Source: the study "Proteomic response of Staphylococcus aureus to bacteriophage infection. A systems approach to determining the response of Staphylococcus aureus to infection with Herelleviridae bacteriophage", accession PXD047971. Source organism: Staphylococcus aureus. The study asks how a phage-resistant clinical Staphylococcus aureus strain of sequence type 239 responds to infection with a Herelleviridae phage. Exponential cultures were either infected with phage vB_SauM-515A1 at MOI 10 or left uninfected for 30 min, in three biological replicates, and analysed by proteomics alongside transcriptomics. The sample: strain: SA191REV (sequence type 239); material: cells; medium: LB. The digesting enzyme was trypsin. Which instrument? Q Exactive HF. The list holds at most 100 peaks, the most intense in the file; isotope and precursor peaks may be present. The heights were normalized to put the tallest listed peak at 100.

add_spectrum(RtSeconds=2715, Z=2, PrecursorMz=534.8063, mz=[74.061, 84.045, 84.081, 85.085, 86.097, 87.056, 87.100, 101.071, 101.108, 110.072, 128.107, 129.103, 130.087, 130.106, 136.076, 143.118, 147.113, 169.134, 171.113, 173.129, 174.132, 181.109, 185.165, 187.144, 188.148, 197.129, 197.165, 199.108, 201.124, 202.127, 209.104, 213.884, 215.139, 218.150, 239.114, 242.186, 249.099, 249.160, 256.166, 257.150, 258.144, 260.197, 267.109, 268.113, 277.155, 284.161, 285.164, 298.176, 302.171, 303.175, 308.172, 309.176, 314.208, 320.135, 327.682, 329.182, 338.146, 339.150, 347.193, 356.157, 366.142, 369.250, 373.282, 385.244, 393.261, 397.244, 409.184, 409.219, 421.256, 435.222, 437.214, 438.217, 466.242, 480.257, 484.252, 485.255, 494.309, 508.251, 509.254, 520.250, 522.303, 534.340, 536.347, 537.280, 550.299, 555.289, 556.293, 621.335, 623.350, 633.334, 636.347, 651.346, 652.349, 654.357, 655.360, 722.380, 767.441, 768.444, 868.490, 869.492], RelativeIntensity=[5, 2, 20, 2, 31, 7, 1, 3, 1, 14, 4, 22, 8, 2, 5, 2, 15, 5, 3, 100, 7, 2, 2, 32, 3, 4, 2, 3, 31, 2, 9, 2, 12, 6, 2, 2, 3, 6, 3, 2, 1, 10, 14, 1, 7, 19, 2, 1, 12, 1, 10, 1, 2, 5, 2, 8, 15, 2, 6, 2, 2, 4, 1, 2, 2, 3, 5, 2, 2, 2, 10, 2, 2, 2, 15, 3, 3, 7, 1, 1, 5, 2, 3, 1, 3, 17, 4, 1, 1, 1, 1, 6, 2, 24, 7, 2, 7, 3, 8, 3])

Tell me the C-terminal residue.
K = lysine.

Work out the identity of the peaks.
147.113 (y1), 218.150 (y2), 347.193 (y3), 484.252 (y4), 555.289 (y5), 654.357 (y6), 327.682 (y6^2+), 767.441 (y7), 868.490 (y8), 201.124 (b2), 302.171 (b3), 129.103 (y1-H2O), 130.087 (y1-NH3), 329.182 (y3-H2O), 466.242 (y4-H2O), 537.280 (y5-H2O), 636.347 (y6-H2O), 284.161 (b3-H2O), 397.244 (b4-H2O), 173.129 (a2), 143.118 (internal VA-CO), 171.113 (internal VA), 181.109 (internal AH-CO), 187.144 (internal LT-CO), 197.129 (internal LT-H2O), 209.104 (internal AH), 215.139 (internal LT), 239.114 (internal HE-CO), 249.099 (internal HE-H2O), 267.109 (internal HE), 308.172 (internal VAH), 314.208 (internal TIV), 320.135 (internal AHE-H2O), 338.146 (internal AHE), 385.244 (internal TIVA), 409.184 (internal AHEA), 421.256 (internal IVAH), 437.214 (internal VAHE), 74.061 (imm T), 84.045 (imm E-H2O), 84.081 (imm K-NH3), 86.097 (imm L/I), 101.108 (imm K), 110.072 (imm H), 85.085 (imm K-NH3 isotope), 87.100 (imm L/I isotope), 130.106 (y1-H2O isotope), 174.132 (a2 isotope), 188.148 (internal LT-CO isotope), 202.127 (b2 isotope), 268.113 (internal HE isotope), 285.164 (b3-H2O isotope), 303.175 (b3 isotope), 309.176 (internal VAH isotope), 339.150 (internal AHE isotope), 438.217 (internal VAHE isotope), 485.255 (y4 isotope), 556.293 (y5 isotope), 655.360 (y6 isotope), 768.444 (y7 isotope), 869.492 (y8 isotope)

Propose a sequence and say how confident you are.
SLTIVAHEAK, very strong, 99%

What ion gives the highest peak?
Peak at m/z 173.129, assigned a2: the first 2 residues (SL), charge 1+, minus CO.